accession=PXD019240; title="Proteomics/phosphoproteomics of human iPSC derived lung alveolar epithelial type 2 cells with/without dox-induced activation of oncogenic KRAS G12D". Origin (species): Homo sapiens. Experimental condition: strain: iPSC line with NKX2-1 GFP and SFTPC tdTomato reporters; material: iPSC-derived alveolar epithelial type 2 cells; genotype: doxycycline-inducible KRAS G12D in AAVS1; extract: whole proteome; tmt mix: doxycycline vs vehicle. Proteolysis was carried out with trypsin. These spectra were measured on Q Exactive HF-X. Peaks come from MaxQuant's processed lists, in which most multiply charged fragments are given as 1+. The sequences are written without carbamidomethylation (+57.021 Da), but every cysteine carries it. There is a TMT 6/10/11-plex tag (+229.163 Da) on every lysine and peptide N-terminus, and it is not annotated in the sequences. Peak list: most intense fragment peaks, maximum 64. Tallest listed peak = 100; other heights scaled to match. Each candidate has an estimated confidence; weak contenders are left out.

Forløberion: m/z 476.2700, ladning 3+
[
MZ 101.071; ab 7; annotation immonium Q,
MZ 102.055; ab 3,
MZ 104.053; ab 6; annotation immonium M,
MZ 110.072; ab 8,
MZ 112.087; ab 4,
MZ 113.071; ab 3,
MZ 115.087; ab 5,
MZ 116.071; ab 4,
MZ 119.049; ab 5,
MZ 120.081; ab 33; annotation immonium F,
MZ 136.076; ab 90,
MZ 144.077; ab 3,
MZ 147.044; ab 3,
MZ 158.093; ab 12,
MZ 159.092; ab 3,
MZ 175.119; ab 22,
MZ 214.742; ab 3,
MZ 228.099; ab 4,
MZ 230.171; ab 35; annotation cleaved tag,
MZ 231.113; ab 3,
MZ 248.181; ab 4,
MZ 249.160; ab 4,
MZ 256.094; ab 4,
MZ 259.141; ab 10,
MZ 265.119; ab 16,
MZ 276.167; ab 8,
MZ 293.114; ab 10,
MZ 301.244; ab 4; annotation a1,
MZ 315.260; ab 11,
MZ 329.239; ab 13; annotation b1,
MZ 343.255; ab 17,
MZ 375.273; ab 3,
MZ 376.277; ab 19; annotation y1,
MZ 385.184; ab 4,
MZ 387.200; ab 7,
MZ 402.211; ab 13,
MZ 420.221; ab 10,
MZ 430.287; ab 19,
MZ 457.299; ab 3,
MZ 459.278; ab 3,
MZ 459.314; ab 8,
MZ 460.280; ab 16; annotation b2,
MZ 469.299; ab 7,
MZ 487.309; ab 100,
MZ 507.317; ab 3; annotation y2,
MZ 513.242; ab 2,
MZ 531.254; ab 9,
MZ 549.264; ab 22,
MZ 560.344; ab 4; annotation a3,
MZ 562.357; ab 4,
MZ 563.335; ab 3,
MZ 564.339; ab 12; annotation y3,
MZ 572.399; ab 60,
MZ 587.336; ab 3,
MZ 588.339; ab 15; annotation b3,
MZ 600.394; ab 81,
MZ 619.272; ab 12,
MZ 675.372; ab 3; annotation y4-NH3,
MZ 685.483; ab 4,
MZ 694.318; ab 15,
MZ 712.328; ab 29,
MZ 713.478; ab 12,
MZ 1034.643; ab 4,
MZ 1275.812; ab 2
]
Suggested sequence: VMQFQGMK [90%]
PTMs: only the fixed ones
Backbone bonds with an ion: 6 of 7
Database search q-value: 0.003
Species: Homo sapiens
Stretches of unproven order: F4-Q5